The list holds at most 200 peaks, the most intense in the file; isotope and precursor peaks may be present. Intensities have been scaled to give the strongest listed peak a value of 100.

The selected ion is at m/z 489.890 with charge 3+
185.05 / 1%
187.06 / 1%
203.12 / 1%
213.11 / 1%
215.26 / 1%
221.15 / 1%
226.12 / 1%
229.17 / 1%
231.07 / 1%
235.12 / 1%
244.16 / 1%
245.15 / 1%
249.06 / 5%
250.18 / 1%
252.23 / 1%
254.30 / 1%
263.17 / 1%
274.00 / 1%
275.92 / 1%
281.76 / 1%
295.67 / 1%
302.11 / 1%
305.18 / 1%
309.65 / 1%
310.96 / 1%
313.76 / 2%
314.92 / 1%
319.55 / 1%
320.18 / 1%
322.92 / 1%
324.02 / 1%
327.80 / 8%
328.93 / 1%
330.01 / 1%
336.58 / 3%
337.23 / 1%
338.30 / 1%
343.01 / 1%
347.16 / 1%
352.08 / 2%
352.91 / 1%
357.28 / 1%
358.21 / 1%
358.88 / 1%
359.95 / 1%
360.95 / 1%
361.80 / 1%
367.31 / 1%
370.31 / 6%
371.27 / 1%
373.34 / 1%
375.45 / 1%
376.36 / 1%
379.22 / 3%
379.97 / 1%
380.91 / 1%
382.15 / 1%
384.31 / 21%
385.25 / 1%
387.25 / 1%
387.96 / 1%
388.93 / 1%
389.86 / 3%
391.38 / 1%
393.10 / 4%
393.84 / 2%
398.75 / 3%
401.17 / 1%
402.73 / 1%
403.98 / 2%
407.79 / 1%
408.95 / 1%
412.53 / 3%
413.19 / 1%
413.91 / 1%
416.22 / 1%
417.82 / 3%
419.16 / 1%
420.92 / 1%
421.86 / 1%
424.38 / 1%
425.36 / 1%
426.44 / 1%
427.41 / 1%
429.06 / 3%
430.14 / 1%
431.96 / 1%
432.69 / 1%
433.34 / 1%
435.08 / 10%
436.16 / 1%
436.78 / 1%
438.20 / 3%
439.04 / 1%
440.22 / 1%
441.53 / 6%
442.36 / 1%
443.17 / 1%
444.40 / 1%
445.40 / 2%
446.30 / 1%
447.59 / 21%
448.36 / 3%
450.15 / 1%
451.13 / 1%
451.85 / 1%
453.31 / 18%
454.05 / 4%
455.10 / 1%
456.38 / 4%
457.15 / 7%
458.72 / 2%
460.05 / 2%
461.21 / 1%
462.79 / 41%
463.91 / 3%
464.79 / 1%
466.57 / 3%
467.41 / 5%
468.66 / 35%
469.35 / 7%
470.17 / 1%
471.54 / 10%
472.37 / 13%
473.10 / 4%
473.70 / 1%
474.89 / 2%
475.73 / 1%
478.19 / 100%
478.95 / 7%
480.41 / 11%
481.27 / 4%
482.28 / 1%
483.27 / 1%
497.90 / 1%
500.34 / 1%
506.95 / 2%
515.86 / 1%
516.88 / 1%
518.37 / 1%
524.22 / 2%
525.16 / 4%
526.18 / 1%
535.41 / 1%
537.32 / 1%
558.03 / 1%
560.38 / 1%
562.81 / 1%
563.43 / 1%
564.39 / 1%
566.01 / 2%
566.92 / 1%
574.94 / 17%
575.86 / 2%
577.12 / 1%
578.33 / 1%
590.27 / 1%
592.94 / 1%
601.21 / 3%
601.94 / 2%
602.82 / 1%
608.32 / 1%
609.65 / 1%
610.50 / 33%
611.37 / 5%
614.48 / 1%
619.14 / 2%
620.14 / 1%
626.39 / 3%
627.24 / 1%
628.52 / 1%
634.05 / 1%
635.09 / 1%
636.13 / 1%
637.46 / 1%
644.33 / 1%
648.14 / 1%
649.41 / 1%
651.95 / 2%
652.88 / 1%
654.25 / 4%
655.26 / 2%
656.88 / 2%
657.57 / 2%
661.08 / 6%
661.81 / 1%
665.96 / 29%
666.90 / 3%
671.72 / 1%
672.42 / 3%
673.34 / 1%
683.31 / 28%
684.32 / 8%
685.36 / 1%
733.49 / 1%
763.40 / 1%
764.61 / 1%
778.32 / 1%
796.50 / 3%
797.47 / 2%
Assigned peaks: 249.06: b2+; 384.31: b7-H2O++; 398.75: y8++; 435.08: y13-H2O+++; 438.20: y4+; 467.41: y9++; 472.37: b9++; 524.22: y10++; 525.16: y5+; 526.18: y5+ isotope; 574.94: y11++; 610.50: y12++; 626.39: y6+; 627.24: y6+ isotope; 654.25: b6-H2O+; 655.26: b6-H2O+ isotope; 672.42: b6+; 673.34: b6+ isotope; 683.31: y7+; 684.32: y7+ isotope; 796.50: y8+; 797.47: y8+ isotope
What it could be:
1) M[Oxidation]TATNHLGTSGM[Oxidation]SK (0.99)
Mods: oxidation on M1 and oxidation on M12 | Monoisotopic mass: 1466.6494 Da | Backbone bonds with an ion: 9 of 13 | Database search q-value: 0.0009

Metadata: The sample originates from Clostridioides difficile 050-P50-2011. Sample details: material: cells (cytoplasmic proteome); genotype: wild type; treatment: high iron; dose: 15 µM iron; time: exponential growth phase; medium: Clostridium difficile minimal medium (CDMM). Digestion: trypsin. Measured on LTQ Orbitrap Elite (CID). Expect fragment mass errors of up to 0.5 m/z.